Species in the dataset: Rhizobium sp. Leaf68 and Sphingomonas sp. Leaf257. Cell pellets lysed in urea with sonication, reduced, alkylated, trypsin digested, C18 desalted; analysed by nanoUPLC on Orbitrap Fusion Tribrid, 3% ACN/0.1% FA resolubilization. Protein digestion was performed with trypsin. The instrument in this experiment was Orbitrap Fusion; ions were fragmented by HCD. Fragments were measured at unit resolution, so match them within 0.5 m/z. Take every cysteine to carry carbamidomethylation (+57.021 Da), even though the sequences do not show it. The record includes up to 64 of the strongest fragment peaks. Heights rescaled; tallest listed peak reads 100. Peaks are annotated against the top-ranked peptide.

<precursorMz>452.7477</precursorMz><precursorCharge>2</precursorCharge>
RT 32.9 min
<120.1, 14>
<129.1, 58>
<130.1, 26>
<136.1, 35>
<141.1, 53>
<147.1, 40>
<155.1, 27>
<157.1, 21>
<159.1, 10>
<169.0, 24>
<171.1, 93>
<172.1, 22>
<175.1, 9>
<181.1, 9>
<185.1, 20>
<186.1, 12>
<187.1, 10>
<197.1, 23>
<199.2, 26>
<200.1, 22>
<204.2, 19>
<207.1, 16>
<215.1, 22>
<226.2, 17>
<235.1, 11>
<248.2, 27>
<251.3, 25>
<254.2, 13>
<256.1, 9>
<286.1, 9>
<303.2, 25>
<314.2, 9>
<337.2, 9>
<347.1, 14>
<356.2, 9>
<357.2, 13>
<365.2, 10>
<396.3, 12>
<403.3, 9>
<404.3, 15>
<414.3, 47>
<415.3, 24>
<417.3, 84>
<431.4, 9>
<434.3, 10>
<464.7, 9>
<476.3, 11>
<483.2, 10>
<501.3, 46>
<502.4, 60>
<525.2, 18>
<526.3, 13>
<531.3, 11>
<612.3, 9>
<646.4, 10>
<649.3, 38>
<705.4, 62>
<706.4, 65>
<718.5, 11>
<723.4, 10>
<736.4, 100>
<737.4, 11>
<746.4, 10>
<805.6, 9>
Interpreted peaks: y1 (147.1) | y2 (204.2) | y3 (303.2) | y4 (431.4) | y5 (502.4) | y6 (649.3) | y7 (736.4) | y8^2+ (417.3) | b2 (169.0) | b3 (256.1) | b4 (403.3) | y1-H2O (129.1) | y3-NH3 (286.1) | a2 (141.1) | immonium F (120.1) | y7 isotope (737.4)
ID: APSFAQVGK (prob. 99%)
Chemical formula: C41H65N11O12 | Calculated monoisotopic mass: 903.4814 Da | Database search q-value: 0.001